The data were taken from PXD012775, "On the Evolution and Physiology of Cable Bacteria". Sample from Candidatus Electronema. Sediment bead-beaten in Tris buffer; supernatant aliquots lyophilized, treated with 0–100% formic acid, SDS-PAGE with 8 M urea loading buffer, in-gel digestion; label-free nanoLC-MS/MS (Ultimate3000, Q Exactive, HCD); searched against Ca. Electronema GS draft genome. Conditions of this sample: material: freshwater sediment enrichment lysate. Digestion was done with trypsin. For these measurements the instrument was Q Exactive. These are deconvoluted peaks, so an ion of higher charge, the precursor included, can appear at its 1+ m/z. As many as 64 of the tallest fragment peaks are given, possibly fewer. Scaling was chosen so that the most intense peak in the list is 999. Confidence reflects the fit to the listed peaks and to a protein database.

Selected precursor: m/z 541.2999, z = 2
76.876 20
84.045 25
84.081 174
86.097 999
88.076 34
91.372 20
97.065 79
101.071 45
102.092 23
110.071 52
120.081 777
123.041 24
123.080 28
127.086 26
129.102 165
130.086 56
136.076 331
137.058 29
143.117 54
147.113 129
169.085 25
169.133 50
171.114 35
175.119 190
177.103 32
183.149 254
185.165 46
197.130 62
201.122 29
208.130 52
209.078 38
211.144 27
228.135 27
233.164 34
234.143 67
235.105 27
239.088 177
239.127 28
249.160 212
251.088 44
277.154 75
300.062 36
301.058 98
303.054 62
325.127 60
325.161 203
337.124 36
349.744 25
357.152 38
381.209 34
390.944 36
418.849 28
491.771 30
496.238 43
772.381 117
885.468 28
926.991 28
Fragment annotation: 147.113 is y(1) +K, 234.143 is y(2) +S, 381.209 is y(3) +F, 496.238 is y(4) +D, 772.381 is y(6) +YI, 885.468 is y(7) +L, 491.771 is y(8) 2+ +P, 197.130 is b(2) +VP, 129.102 is y(1)-H2O, 130.086 is y(1)-NH3, 169.133 is a(2), 183.149 is int. PL-CO, 211.144 is int. PL, 235.105 is int. FS, 249.160 is int. LY-CO, 277.154 is int. LY, 84.081 is imm. K-NH3, 86.097 is imm. L/I, 120.081 is imm. F, 136.076 is imm. Y
Best candidate: VPLYIDFSK, probability 99%
Error: -0.3 ppm | Intensity explained: 66% | Cleavages seen: 7 of 8